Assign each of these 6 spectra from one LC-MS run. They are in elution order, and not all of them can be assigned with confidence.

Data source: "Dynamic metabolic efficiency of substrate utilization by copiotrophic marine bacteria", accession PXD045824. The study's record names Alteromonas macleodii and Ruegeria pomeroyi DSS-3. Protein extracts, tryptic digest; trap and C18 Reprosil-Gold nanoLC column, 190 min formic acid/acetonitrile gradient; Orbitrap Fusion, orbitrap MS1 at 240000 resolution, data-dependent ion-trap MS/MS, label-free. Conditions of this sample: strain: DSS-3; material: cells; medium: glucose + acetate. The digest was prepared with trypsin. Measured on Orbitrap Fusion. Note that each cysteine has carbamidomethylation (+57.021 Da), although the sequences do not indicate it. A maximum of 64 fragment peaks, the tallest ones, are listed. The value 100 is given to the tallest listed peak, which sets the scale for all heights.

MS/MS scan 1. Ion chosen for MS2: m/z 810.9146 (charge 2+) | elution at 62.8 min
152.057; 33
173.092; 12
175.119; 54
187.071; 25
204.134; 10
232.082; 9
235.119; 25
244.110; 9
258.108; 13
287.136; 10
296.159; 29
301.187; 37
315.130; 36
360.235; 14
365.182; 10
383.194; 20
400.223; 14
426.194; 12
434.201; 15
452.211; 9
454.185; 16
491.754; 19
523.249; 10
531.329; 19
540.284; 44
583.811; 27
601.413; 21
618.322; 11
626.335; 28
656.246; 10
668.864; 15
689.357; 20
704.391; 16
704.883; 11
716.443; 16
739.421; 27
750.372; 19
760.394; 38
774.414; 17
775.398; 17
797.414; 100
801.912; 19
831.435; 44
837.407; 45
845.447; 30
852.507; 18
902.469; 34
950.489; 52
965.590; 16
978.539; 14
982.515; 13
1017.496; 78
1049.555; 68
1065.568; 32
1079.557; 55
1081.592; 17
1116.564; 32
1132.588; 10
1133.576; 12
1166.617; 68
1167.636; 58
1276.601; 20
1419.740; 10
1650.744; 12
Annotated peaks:
- 175.119: y1
- 426.194: a5
- 454.185: b5
- 626.335: y6
- 656.246: b7
- 739.421: y7
- 775.398: y15++
- 801.912: precursor-H2O++
- 852.507: y8
- 965.590: y9
- 1167.636: y11
Peptide matches: {"AMGGHSDLLLGHVASR": 0.90}
Bond coverage: 7 of 15; Protein: Cys/Met metabolism PLP-dependent enzyme family protein (SPO3344, Q5LN68); Organism: Ruegeria pomeroyi; Measured neutral mass: 1619.815 Da

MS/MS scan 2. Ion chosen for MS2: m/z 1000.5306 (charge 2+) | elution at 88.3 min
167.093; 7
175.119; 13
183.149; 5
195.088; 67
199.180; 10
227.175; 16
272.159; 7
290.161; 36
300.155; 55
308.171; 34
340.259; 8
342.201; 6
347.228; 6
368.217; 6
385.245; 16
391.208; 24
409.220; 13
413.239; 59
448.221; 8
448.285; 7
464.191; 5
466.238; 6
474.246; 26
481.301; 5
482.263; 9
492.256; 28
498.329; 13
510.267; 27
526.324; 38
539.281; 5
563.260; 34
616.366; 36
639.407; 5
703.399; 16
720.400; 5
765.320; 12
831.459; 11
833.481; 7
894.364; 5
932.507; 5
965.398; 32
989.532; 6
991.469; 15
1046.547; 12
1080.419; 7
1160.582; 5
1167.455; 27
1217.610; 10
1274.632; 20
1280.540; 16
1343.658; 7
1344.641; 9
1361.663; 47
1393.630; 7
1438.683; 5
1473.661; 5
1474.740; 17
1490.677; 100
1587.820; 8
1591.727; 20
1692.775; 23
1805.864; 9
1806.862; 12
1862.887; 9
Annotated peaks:
- 272.159: a3
- 300.155: b3
- 340.259: IIL internal
- 342.201: DII internal
- 347.228: y3
- 385.245: a4
- 413.239: b4
- 498.329: a5
- 526.324: b5
- 616.366: y6
- 639.407: b6
- 703.399: y7
- 831.459: y9
- 932.507: y10
- 989.532: y11
- 1046.547: y12
- 1160.582: y13
- 1217.610: y14
- 1274.632: y15
- 1343.658: y16-H2O
- 1344.641: y16-NH3
- 1361.663: y16
- 1474.740: y17
- 1587.820: y18
Peptide matches: {"ADIILISGGNGGTGASPATSIK": 0.90}
Bond coverage: 14 of 21; Protein: Glutamate synthase [NADPH] large chain (gltB, Q5LLZ6); Organism: Ruegeria pomeroyi; Measured neutral mass: 1999.047 Da
Apparently also in the isolation window: HGLTTPLLSDAESDVCER [z=2] - y1 175.119, b2 195.088, b3 308.171, b4 409.220, y3 464.191, b5 510.267, y4 563.260, b7 720.400, y6 765.320, b8 833.481, y7 894.364, y8 965.398, y9 1080.419, y10 1167.455, y11 1280.540, y12 1393.630, y13 1490.677, y14 1591.727, y15 1692.775, y16 1805.864, y17 1862.887

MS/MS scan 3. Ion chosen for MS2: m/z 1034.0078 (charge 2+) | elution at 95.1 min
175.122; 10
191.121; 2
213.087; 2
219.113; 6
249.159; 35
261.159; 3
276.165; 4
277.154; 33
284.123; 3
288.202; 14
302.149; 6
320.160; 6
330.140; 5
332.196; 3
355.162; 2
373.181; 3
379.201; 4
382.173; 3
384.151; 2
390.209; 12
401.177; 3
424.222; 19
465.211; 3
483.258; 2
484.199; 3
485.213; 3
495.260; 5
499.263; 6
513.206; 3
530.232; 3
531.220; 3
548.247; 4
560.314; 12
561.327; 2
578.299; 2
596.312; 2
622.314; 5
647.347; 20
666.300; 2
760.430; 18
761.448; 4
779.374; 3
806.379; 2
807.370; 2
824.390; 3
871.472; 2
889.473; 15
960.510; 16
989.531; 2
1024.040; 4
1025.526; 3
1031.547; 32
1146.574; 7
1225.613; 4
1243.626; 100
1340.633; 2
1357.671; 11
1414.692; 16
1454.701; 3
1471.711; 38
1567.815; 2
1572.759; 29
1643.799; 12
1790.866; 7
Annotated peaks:
- 175.122: y1
- 213.087: PD internal
- 219.113: FA internal
- 249.159: a2
- 261.159: IF internal
- 276.165: y2
- 277.154: b2
- 284.123: PDA internal
- 302.149: FAT-H2O internal
- 320.160: FAT internal
- 330.140: TGGN internal
- 332.196: IFA internal
- 355.162: PDAA internal
- 373.181: y3-NH3
- 384.151: GNPD internal
- 390.209: y3
- 424.222: b3
- 495.260: b4
- 560.314: y5
- 578.299: b5-H2O
- 596.312: b5
- 622.314: y12++
- 647.347: y6
- 760.430: y7
- 806.379: b8-H2O
- 807.370: b8-NH3
- 824.390: b8
- 889.473: y8
- 960.510: y9
- 1031.547: y10
- 1146.574: y11
- 1225.613: y12-H2O
- 1243.626: y12
- 1340.633: y13-NH3
- 1357.671: y13
- 1414.692: y14
- 1471.711: y15
- 1572.759: y16
- 1643.799: y17
- 1790.866: y18
Peptide matches: {"YIFATGGNPDAAELSGINTR": 0.99}
Bond coverage: 17 of 19; Protein: Xylose transport system permease protein XylH (xylH, Q5LV40); Organism: Ruegeria pomeroyi; Measured neutral mass: 2066.001 Da

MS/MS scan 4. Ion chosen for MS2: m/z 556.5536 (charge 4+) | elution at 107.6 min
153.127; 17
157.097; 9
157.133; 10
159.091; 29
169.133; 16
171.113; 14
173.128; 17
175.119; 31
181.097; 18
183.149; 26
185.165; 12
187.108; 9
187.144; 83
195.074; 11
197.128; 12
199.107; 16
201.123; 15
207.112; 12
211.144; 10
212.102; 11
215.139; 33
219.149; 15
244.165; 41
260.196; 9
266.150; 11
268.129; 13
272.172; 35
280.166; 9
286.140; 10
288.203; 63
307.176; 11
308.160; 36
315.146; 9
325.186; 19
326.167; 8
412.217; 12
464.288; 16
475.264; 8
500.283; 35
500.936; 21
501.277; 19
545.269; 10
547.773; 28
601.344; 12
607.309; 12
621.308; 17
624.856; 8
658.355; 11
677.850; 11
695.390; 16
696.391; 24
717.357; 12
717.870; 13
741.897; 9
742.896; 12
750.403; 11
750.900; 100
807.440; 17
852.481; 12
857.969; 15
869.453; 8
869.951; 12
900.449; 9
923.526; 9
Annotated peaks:
- 195.074: b2-NH3
- 212.102: b2
- 260.196: y2
- 268.129: SPT-H2O internal
- 286.140: SPT internal
- 307.176: b3-H2O
- 308.160: b3-NH3
- 325.186: b3
- 412.217: b4
- 464.288: y4
- 500.936: y13+++
- 601.344: y5
- 741.897: y13-H2O++
- 750.900: y13++
- 807.440: y14++
- 857.969: y15++
- 900.449: b17-NH3++
Peptide matches: {"NPISPTIPLDRDGVFHGFLK": 0.90}
Bond coverage: 9 of 19; Protein: N-acetyl-L-2,4-diaminobutyric acid deacetylase (doeB, Q5LUB5); Organism: Ruegeria pomeroyi; Measured neutral mass: 2222.185 Da

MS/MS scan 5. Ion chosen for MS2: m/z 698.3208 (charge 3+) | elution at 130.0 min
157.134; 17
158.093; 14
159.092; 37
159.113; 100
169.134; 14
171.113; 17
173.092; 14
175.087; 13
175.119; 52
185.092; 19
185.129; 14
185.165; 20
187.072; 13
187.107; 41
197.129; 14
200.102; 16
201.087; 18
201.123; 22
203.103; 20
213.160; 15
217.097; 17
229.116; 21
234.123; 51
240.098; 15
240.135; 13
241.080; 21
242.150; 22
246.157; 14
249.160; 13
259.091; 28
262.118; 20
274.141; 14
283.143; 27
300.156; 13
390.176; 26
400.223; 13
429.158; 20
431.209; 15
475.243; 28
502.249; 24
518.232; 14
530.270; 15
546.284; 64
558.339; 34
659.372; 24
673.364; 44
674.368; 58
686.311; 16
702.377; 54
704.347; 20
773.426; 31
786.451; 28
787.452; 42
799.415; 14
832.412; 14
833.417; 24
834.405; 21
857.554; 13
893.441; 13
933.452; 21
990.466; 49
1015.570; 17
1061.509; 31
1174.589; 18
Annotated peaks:
- 158.093: y1-NH3
- 159.092: immonium W
- 175.119: y1
- 475.243: y4
- 546.284: y5
- 659.372: y6
Peptide matches: {"WQGNFMEPTDDLLAGWGR": 0.60}
Measured neutral mass: 2091.941 Da

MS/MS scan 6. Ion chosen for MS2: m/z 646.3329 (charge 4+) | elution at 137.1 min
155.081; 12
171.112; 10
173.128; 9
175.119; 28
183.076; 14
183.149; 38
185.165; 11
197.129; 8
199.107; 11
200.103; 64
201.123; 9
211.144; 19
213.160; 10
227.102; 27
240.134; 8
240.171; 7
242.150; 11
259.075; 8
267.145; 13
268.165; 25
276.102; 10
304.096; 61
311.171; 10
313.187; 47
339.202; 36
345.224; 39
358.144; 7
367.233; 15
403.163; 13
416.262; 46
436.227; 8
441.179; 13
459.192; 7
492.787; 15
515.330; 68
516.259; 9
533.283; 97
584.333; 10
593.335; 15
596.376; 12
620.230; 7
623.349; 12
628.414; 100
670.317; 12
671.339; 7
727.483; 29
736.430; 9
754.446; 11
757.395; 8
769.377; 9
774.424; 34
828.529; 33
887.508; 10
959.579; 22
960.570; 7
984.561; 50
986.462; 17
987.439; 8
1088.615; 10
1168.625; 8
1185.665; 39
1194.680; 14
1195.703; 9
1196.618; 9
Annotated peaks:
- 175.119: y1
- 267.145: y4++
- 268.165: PGI internal
- 276.102: a3
- 304.096: b3
- 339.202: PIQ internal
- 367.233: VPGI internal
- 403.163: b4
- 436.227: y3
- 492.787: y8++
- 516.259: y4-NH3
- 533.283: y4
- 670.317: b7
- 757.395: y6-NH3
- 774.424: y6
- 887.508: y7
- 984.561: y8
- 1196.618: y22-H2O++
Peptide matches: {"DGMVPGIVFGGDNEPLPIQIPFNR": 0.90}
Bond coverage: 9 of 23; Protein: Large ribosomal subunit protein bL25 (rplY, Q5LV90); Organism: Ruegeria pomeroyi; Measured neutral mass: 2581.302 Da
Apparently also in the isolation window: AQLLGLSAPEMTVLVAGLR [z=3] - b2 200.103, b3 313.187, y3 345.224, y4 416.262, y5 515.330, b6 596.376, y6 628.414, y7 727.483, b8 754.446, y8 828.529, y10 1088.615, y11 1185.665